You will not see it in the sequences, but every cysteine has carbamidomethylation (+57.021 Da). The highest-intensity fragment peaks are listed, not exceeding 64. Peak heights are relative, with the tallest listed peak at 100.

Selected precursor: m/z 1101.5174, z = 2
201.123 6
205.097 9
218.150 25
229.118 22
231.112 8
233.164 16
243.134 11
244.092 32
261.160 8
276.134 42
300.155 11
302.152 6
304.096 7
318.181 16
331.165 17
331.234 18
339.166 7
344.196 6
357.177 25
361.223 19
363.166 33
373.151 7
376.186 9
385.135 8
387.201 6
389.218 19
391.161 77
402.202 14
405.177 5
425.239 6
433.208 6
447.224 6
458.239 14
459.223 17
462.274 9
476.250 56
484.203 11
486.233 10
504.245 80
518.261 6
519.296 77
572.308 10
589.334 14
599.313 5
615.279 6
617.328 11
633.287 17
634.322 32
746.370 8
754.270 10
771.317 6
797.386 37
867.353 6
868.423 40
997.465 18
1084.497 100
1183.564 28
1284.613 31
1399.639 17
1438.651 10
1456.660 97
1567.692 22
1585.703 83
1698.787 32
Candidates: {"LDAGFIEGDTVSEAYDGMIAK": 0.99}
Elemental formula: C96H148N22O35S
Monoisotopic mass: 2201.0198 Da
Bond coverage: 18 of 20
Source protein: Acetyl-CoA hydrolase (CTHT_0015140, G0S1X1)
Protein positions: 1069-1089
Measured neutral mass: 2201.020 Da
Assigned peaks: y2 (218.150), y3 (331.234), y4 (462.274), y5 (519.296), y6 (634.322), y7 (797.386), y8 (868.423), y9 (997.465), y10 (1084.497), y11 (1183.564), y12 (1284.613), y13 (1399.639), y14 (1456.660), y15 (1585.703), y16 (1698.787), b2 (229.118), b3 (300.155), b4 (357.177), b5 (504.245), b6 (617.328), b7 (746.370), y14-H2O (1438.651), y15-H2O (1567.692), b4-H2O (339.166), b5-H2O (486.233), b6-H2O (599.313), a2 (201.123), a5 (476.250), a6 (589.334), int. GF (205.097), int. FI-CO (233.164), int. IE (243.134), int. DAG (244.092), int. FI (261.160), int. AGF (276.134), int. GMI (302.152), int. DGM (304.096), int. GFI (318.181), int. AGFI (389.218), int. DAGF (391.161), int. GFIE (447.224)

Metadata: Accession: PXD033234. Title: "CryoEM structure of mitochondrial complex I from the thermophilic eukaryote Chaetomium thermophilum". Sample: Thermochaetoides thermophila. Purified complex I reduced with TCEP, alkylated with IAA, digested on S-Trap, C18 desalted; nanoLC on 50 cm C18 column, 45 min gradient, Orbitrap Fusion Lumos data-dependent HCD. Digestion was done with trypsin. Acquisition: HCD on Orbitrap Fusion Lumos.